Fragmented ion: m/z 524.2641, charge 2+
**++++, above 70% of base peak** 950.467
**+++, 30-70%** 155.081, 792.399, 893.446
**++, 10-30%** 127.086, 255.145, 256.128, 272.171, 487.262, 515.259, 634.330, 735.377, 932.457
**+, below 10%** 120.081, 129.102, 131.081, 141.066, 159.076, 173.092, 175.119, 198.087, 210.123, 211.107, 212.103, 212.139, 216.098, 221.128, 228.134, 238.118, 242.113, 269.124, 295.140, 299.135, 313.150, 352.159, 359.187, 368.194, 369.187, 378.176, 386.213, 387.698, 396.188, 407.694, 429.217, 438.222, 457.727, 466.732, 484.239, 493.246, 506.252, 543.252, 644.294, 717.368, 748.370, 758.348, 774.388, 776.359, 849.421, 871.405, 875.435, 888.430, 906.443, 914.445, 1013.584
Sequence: PGTGTFTNPR
Assignment confidence: 99%
Monoisotopic mass: 1046.5145 Da | Precursor error: -0.8 ppm | Intensity explained: 90% | Cleavages seen: 9 of 9 | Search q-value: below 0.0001 | Organism: Fervidobacterium pennivorans | Measured neutral mass: 1046.514 Da | Termini: one end was not made by the enzyme | Order not shown by the fragments: none
Interpreted peaks: 175.119 (y1); 272.171 (y2); 386.213 (y3); 487.262 (y4); 634.330 (y5); 735.377 (y6); 368.194 (y6 2+); 792.399 (y7); 893.446 (y8); 950.467 (y9); 155.081 (b2); 256.128 (b3); 313.150 (b4); 776.359 (b8); 255.145 (y2-NH3); 369.187 (y3-NH3); 717.368 (y6-H2O); 359.187 (y6-H2O 2+); 774.388 (y7-H2O); 387.698 (y7-H2O 2+); 875.435 (y8-H2O); 438.222 (y8-H2O 2+); 932.457 (y9-H2O); 466.732 (y9-H2O 2+); 238.118 (b3-H2O); 295.140 (b4-H2O); 396.188 (b5-H2O); 543.252 (b6-H2O); 758.348 (b8-H2O); 127.086 (a2); 228.134 (a3); 515.259 (parent-H2O 2+); 131.081 (internal GT-CO); 141.066 (internal GT-H2O); 159.076 (internal GT); 198.087 (internal TN-H2O); 212.103 (internal NP); 216.098 (internal TN); 120.081 (immonium F)

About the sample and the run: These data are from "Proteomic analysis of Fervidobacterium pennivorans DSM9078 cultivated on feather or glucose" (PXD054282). This one is from Fervidobacterium pennivorans DSM 9078. Sample conditions: strain: DSM 9078; genome: CP003260. The protein sample was treated with trypsin for digestion. The instrument was Orbitrap Exploris 480.